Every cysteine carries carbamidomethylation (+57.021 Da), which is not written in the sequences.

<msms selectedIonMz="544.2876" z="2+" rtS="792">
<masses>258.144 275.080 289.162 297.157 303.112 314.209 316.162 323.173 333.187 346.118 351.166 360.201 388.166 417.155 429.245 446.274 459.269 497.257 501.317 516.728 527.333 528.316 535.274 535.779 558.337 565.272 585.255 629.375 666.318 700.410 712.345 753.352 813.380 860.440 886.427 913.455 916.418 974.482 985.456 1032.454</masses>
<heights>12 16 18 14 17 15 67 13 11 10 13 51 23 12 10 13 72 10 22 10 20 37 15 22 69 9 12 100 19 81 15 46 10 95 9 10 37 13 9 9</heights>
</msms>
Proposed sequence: LNCAAVVAGGR [99%]
Modifications: only the fixed ones
Molecular formula: C44H78N16O14S
Calculated mass: 1086.5604 Da
Precursor error: +0.2 ppm
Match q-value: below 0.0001
Measured neutral mass: 1086.561 Da
Order not fixed by the main ion series: none
Ion assignments: 275.080 int. NC, 289.162 y3, 303.112 int. CAA, 346.118 int. NCA, 360.201 y4, 388.166 b3, 417.155 int. NCAA, 459.269 y5, 535.779 parent-NH3²⁺, 558.337 y6, 629.375 y7, 700.410 y8, 860.440 y9, 913.455 b10, 974.482 y10

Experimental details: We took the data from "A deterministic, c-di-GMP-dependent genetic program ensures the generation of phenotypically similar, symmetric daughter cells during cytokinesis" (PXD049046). Source organism: Myxococcus xanthus. Enzyme used for proteolysis: trypsin. The instrument was Orbitrap Exploris 480, and the fragmentation method was HCD.